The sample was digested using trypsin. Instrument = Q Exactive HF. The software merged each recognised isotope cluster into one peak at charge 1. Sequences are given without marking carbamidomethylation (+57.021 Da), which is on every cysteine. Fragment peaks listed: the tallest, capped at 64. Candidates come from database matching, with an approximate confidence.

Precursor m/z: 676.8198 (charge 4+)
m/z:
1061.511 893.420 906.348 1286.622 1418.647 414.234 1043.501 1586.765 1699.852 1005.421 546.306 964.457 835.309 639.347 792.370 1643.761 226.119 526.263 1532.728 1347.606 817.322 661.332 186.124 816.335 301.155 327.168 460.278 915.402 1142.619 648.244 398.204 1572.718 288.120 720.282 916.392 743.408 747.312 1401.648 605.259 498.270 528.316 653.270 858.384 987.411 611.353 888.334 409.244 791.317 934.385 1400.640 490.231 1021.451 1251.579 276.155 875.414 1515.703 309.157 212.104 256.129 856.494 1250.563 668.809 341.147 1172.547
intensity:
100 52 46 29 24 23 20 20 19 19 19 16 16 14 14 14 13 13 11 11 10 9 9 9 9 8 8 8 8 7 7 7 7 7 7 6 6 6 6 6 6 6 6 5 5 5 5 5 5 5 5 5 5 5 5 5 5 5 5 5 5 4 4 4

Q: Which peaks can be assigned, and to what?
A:
409.244 → y3 +YVK
546.306 → y4 +H
661.332 → y5 +D
792.370 → y6 +M
893.420 → y7 +T
964.457 → y8 +A
1061.511 → y9 +P
1286.622 → y11 +PQ
1401.648 → y12 +D
1586.765 → y14 +GK
1699.852 → y15 +L
226.119 → b3 +APG
327.168 → b4 +T
398.204 → b5 +A
791.317 → b8 +YDD
906.348 → b9 +D
1005.421 → b10 +V
1418.647 → b14
1515.703 → b15 +P
1643.761 → b16 +Q
875.414 → y7-H2O
1043.501 → y9-H2O
1172.547 → y10-NH3
309.157 → b4-H2O
888.334 → b9-H2O
987.411 → b10-H2O
1400.640 → b14-H2O
186.124 → int GK
256.129 → int PGT
341.147 → int DPQ
414.234 → int LGKD
490.231 → int PGTAY
605.259 → int PGTAYD
653.270 → int PATMDH

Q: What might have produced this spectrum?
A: APGTAYDDDVLGKDPQPATMDHYVK
Probability: 0.99
Other possibilities: none in contention

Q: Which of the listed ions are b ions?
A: b3, b4, b5, b8, b9, b10, b14, b15 and b16.

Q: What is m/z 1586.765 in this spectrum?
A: m/z 1586.765, ion y14, the last 14 residues (GKDPQPATMDHYVK), charge 1+.

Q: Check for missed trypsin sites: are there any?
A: Cleavage was missed after K13, for a total of 1.